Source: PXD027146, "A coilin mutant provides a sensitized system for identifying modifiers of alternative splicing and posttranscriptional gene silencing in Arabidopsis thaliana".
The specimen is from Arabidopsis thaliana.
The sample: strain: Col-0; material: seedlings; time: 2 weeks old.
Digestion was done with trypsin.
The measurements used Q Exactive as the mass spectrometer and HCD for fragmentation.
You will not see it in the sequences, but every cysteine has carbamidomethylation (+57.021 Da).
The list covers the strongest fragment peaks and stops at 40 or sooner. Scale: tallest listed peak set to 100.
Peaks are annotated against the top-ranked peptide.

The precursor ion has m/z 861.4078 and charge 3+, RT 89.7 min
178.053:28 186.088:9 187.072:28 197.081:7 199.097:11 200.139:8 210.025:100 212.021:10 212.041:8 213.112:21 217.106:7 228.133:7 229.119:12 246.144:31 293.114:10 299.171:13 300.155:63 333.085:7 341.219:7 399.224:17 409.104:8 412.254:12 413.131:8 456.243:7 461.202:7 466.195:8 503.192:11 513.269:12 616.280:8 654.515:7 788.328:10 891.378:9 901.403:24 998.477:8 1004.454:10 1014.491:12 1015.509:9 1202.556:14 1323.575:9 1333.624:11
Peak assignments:
mz,ion
300.155,b_3
246.144,y_2
187.072,b_2
901.403,b_9
399.224,b_4
1202.556,b_12
299.171,int. LAN
513.269,b_6
1014.491,b_10
229.119,y_2-NH3
412.254,int. LANI
1333.624,b_13
788.328,b_8
341.219,y_3-H2O
456.243,b_5
333.085,int. GCD
228.133,y_2-H2O
What it could be:
#1 GELVGGCDILTSMYENGELANILN 0.90
Calculated monoisotopic mass: 2581.2040 Da
Matched intensity: 47%
Cleavages seen: 11 of 23
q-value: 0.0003
Order not shown by the fragments: G1-E2, C7-D8, T11-S12, Y14-I22, L23-N24